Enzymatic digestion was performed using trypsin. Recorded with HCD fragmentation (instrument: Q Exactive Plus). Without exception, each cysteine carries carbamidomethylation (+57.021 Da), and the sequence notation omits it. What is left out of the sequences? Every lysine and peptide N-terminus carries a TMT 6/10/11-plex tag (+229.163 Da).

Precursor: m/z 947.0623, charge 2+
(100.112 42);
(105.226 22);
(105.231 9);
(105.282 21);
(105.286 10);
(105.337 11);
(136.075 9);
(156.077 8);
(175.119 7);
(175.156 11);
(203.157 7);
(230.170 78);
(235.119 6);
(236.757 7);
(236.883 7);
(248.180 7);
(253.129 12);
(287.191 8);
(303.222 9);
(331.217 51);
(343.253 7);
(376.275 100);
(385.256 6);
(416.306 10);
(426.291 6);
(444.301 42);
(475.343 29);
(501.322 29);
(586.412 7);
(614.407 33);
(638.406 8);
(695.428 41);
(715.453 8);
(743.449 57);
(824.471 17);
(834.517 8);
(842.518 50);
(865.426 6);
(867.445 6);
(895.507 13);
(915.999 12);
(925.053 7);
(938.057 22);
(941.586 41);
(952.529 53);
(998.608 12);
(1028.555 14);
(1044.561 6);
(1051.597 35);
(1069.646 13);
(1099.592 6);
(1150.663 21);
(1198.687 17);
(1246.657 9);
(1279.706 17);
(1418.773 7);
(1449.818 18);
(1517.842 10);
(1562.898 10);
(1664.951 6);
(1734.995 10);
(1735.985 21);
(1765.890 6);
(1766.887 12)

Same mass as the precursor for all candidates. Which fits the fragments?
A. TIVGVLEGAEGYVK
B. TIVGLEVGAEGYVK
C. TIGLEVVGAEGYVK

C
Matching the b and y ions to the spectrum gives 17 for A, 19 for B and 24 for C.

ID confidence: 99%
Peaks accounted for: y1 376.275, y2 475.343, y3 638.406, y4 695.428, y5 824.471, y6 895.507, y7 952.529, y8 1051.597, y9 1150.663, y10 1279.706, y12 1449.818, y13 1562.898, b1 331.217, b2 444.301, b3 501.322, b4 614.407, b5 743.449, b6 842.518, b7 941.586, b8 998.608, b9 1069.646, b10 1198.687, b12 1418.773, b13 1517.842, b2-H2O 426.291, a1 303.222, a2 416.306, a4 586.412, a5 715.453, parent-H2O++ 938.057, imm(Y) 136.075, intact tag 230.170